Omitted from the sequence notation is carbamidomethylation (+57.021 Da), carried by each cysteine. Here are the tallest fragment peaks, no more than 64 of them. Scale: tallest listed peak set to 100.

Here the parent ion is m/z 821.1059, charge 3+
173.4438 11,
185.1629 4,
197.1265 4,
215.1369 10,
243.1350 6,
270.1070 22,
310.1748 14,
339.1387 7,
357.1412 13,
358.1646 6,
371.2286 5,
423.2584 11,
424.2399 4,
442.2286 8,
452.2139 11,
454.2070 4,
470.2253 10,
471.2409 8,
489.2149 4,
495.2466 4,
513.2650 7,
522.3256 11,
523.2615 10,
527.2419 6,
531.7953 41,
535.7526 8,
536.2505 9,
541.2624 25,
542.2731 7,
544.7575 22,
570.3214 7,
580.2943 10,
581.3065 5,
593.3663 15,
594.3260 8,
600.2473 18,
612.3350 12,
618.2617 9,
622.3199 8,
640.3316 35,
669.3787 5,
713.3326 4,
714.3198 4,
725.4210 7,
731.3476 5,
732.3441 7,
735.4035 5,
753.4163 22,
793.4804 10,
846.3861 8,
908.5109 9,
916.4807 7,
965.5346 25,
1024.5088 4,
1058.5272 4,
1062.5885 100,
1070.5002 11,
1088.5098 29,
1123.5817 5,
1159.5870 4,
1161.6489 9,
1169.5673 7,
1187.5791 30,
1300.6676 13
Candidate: ELNNM(ox)INKDVLVPGDSIAVLYK - 0.99
Chemical formula: C109H181N27O35S | Calculated monoisotopic mass: 2460.2934 Da | Error: +1.0 ppm | Explained intensity: 68% | Backbone bonds with an ion: 14 of 21 | From protein: DNA polymerase III, beta subunit (dnaN, D5RAM5) | Measured neutral mass: 2460.296 Da | Order taken from the database: E1-L2, N3-M5, N7-D9, S16-I17, Y21-K22
Peak assignments: 310.17 = y2 | 423.26 = y3 | 522.33 = y4 | 593.37 = y5 | 793.48 = y7 | 908.51 = y8 | 965.53 = y9 | 1062.59 = y10 | 531.80 = y10^2+ | 1161.65 = y11 | 243.14 = b2 | 618.26 = b5 | 731.35 = b6 | 1088.51 = b9 | 544.76 = b9^2+ | 1187.58 = b10 | 1300.67 = b11 | 600.25 = b5-H2O | 713.33 = b6-H2O | 714.32 = b6-NH3 | 1024.51 = b9-CH4SO | 1070.50 = b9-H2O | 535.75 = b9-H2O^2+ | 536.25 = b9-NH3^2+ | 1123.58 = b10-CH4SO | 1169.57 = b10-H2O | 215.14 = a2 | 1159.59 = a10 | 270.11 = int PGD | 357.14 = int PGDS | 371.23 = int SIAV | 470.23 = int PGDSI | 489.21 = int LNNM(ox) | 541.26 = int PGDSIA

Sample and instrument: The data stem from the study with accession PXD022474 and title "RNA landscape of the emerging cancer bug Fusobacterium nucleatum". Derived from Fusobacterium nucleatum subsp. nucleatum ATCC 23726. The sample: strain: ATCC 23726. The peptides come from proteins digested with trypsin. Peptides were fragmented with HCD and the spectra were recorded on Orbitrap Fusion.